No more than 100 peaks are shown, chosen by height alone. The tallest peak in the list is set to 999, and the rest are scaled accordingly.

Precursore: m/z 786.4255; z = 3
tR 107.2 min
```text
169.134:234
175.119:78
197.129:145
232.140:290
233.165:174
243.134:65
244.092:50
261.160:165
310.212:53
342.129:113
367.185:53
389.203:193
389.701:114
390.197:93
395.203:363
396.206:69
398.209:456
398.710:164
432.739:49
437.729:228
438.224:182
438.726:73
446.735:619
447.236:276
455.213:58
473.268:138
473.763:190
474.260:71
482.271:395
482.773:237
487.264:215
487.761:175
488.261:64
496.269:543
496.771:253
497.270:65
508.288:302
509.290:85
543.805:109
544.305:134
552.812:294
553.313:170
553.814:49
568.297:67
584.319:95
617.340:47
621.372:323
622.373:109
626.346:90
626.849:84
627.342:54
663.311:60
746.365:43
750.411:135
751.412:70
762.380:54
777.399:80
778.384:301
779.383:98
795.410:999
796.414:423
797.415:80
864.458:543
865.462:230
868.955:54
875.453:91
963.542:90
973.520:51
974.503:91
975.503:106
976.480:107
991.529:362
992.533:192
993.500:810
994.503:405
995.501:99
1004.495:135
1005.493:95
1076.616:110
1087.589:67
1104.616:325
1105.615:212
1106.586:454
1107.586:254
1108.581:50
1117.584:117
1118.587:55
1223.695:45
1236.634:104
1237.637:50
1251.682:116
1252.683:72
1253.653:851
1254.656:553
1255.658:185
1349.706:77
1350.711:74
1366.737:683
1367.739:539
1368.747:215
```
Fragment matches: 175.119 y_1 +R; 232.140 y_2 +G; 395.203 y_3 +Y; 508.288 y_4 +L; 621.372 y_5 +I; 750.411 y_6 +E; 864.458 y_7 +N; 993.500 y_8 +E; 1106.586 y_9 +L; 1253.653 y_10 +F; 1366.737 y_11 +I; 584.319 b_5; 795.410 b_7 +PN; 398.209 b_7^2+; 446.735 b_8^2+ +P; 991.529 b_9 +V; 496.269 b_9^2+; 1104.616 b_10 +I; 552.812 b_10^2+; 1251.682 b_11 +F; 626.346 b_11^2+; 868.955 b_15^2+; 976.480 y_8-NH3; 1236.634 y_10-NH3; 1349.706 y_11-NH3; 777.399 b_7-H2O; 778.384 b_7-NH3; 389.203 b_7-H2O^2+; 437.729 b_8-H2O^2+; 438.224 b_8-NH3^2+; 973.520 b_9-H2O; 974.503 b_9-NH3; 487.264 b_9-H2O^2+; 1087.589 b_10-NH3; 543.805 b_10-H2O^2+; 617.340 b_11-H2O^2+; 963.542 a_9; 1076.616 a_10; 1223.695 a_11; 169.134 int PV-CO; 197.129 int PV; 233.165 int IF-CO; 243.134 int LE; 244.092 int EN; 261.160 int IF; 310.212 int PVI; 482.271 int IRDP; 389.701 b_7-H2O^2+ iso1; 396.206 y_3 iso1; 398.710 b_7^2+ iso1; 438.726 b_8-NH3^2+ iso1; 447.236 b_8^2+ iso1; 487.761 b_9-H2O^2+ iso1; 488.261 b_9-H2O^2+ iso2; 496.771 b_9^2+ iso1; 497.270 b_9^2+ iso2; 509.290 y_4 iso1; 544.305 b_10-H2O^2+ iso1; 553.313 b_10^2+ iso1; 553.814 b_10^2+ iso2; 622.373 y_5 iso1; 626.849 b_11^2+ iso1; 751.412 y_6 iso1; 779.383 b_7-NH3 iso1; 796.414 b_7 iso1; 797.415 b_7 iso2; 865.462 y_7 iso1; 975.503 b_9-NH3 iso1; 992.533 b_9 iso1; 994.503 y_8 iso1; 995.501 y_8 iso2; 1105.615 b_10 iso1; 1107.586 y_9 iso1; 1108.581 y_9 iso2; 1237.637 y_10-NH3 iso1; 1252.683 b_11 iso1; 1254.656 y_10 iso1; 1255.658 y_10 iso2; 1350.711 y_11-NH3 iso1; 1367.739 y_11 iso1; 1368.747 y_11 iso2
Sequence: QAIRDPNPVIFLENEILYGR - 99%
Calculated monoisotopic mass: 2356.2539 Da
Intensity explained: 91%
Bond coverage: 14 of 19
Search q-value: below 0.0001
Protein match: Pyruvate dehydrogenase E1 component subunit beta (Pden_3891, A1B8W3)
Species: Paracoccus denitrificans
Observed mass: 2356.255 Da
Stretches of unproven order: Q1-D5, P6-N7

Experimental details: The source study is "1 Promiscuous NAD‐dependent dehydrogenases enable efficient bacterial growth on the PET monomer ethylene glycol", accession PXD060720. Sample source (organism): Paracoccus denitrificans SD1. Sample details: material: cells. Digest: trypsin. MS instrument: Orbitrap Exploris 480 | fragmentation: HCD.